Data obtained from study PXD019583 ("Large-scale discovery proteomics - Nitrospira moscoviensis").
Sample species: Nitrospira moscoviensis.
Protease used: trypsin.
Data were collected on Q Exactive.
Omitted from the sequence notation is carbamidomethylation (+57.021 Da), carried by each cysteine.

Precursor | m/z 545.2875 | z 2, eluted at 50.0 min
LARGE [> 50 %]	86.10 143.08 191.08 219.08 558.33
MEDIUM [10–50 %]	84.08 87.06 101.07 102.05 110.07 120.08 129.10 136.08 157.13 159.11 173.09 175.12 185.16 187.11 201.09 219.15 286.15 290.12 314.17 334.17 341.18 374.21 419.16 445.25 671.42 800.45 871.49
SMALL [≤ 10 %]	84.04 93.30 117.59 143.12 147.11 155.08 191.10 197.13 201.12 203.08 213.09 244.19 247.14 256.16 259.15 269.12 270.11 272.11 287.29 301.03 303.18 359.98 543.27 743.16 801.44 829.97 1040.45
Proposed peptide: SMAELLAAQR [confident]
Modified residues: none | Formula: C45H80N14O15S | Theoretical neutral mass: 1088.5648 Da | Matched intensity: 68% | Source protein: Putative DNA polymerase IV, family X (N-terminal) (NITMOv2_3557, A0A0K2GGJ0) | Position in protein: 20-29 | Taxon: Nitrospira moscoviensis | Order taken from the database: S1-M2
Fragment assignments:
84.04,imm. E-H2O
86.10,imm. L/I
101.07,imm. Q
102.05,imm. E
143.08,int. AA
173.09,int. AE-CO
175.12,y1
191.08,a2
201.09,int. AE
203.08,int. MA
219.08,b2
256.16,int. LAA
272.11,b3-H2O
286.15,y2-NH3
290.12,b3
303.18,y2
314.17,int. AEL
374.21,y3
419.16,b4
445.25,y4
558.33,y5
671.42,y6
800.45,y7
871.49,y8